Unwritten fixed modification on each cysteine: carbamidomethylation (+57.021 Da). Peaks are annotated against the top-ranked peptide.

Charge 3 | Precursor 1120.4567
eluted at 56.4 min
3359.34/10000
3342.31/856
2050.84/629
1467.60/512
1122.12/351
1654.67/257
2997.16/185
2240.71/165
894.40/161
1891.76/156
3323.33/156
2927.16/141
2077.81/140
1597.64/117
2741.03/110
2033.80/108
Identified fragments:
  894.40 y(8)
  1467.60 y(26)++
  1597.64 y(14)
  1654.67 y(15)
  1891.76 b(16)
  2033.80 y(19)-NH3
  2050.84 y(19)
  2077.81 b(18)
  2741.03 b(23)
  2997.16 b(26)
  3359.34 p
Proposed peptides:
* FDYTHWNTDEPNNAGEGEDCLQM[Oxidation]NAASEK [0.90]
PTMs: oxidation on M23
Formula: C139H199N39O55S2
Share of listed intensity explained: 88%
Backbone bonds with an ion: 9 of 28
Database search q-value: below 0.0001
Protein match: Ladderlectin (LOC106574391, A0A1S3MRK8)
Residues: 139-167
Neutral mass: 3358.348 Da

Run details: The proteins were cleaved with trypsin. Run on timsTOF Pro.